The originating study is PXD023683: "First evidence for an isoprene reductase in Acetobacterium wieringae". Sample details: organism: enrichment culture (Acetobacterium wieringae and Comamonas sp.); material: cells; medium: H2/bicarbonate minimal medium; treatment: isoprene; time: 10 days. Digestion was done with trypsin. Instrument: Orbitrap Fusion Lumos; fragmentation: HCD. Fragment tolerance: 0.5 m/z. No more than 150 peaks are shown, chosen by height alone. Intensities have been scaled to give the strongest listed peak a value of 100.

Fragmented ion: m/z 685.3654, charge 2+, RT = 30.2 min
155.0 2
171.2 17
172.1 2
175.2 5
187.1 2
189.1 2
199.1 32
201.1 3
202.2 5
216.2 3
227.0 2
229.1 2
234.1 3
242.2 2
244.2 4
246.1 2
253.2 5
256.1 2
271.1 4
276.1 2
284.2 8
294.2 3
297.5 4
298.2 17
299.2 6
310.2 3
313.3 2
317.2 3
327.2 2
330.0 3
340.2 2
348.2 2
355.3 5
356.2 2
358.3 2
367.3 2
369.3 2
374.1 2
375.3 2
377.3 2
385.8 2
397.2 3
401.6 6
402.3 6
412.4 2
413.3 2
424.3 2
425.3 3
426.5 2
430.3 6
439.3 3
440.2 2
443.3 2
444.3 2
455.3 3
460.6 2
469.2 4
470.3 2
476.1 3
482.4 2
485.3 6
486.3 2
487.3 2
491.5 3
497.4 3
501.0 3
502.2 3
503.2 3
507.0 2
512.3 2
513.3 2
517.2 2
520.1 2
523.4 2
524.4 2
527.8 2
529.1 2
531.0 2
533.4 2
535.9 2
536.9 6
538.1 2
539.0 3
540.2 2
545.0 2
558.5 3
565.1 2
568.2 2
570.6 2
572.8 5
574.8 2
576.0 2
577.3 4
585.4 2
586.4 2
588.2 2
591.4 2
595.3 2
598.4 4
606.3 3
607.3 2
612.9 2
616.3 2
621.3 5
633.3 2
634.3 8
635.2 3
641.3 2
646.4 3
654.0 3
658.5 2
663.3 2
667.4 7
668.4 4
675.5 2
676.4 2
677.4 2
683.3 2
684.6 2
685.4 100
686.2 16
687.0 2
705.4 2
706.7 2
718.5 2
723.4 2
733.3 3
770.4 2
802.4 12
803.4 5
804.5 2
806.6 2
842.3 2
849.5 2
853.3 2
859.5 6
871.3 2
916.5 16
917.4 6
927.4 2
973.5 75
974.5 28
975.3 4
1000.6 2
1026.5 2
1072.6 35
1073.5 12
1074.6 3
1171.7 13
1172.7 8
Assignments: a2 at 171.2, y1 at 175.2, b2 at 199.1, y2 at 246.1, b3 at 298.2, y3 at 317.2, y12²⁺ at 536.9, y5 at 577.3, y6-H2O at 616.3, y6 at 634.3, y6+i at 635.2, y7 at 705.4, y8 at 802.4, y8+i at 803.4, y9 at 859.5, y10 at 916.5, y10+i at 917.4, y11 at 973.5, y11+i at 974.5, y12 at 1072.6, y12+i at 1073.5, y13 at 1171.7, y13+i at 1172.7
Assignment: VVVVGGGPAGMEAAR
Probability correct: 0.99
Could also be: none found
Mods: none | Precursor error: -1.5 ppm | Bonds covered: 12 of 14 | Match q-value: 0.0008 | Observed mass: 1368.716 Da | Stretches of unproven order: M11-E12